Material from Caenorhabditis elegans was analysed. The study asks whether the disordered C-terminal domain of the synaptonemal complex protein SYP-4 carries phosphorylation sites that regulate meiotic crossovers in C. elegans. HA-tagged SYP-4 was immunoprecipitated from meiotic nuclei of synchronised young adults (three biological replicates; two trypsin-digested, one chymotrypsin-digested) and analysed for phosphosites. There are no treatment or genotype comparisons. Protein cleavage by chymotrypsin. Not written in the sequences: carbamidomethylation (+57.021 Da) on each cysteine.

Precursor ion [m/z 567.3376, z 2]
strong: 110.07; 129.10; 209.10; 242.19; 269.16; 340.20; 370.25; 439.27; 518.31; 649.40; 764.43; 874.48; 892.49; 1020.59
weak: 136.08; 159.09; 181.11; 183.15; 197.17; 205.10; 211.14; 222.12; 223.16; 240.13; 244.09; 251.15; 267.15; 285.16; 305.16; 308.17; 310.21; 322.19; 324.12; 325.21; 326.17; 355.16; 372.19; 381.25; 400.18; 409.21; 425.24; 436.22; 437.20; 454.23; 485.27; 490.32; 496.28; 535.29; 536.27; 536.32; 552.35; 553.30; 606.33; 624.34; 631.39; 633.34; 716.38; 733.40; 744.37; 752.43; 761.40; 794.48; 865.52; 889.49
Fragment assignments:
y2 269.16
y3 340.20
y4 439.27
y5 552.35
y6 649.40
y6 2+ 325.21
y7 764.43
y8 892.49
y9 1020.59
b2 242.19
b3 370.25
b4 485.27
b7 794.48
b8 865.52
y2-H2O 251.15
y3-H2O 322.19
y8-H2O 874.48
internal AH-CO 181.11
internal PL-CO 183.15
internal AH 209.10
internal PL 211.14
internal QD 244.09
internal VAH 308.17
internal PLV 310.21
internal DPL 326.17
internal KQD 372.19
internal PLVA 381.25
internal DPLV 425.24
internal QDPL 454.23
internal PLVAH 518.31
imm H 110.07
Proposed sequence: LKQDPLVAHL (very strong)
Mods: none | Calculated mass: 1132.6604 Da | Bonds covered: 8 of 9 | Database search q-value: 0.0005 | From protein: Malate dehydrogenase, mitochondrial (mdh-2, O02640) | Protein positions: 48-57 | Protein's organism: Caenorhabditis elegans | Neutral mass: 1132.661 Da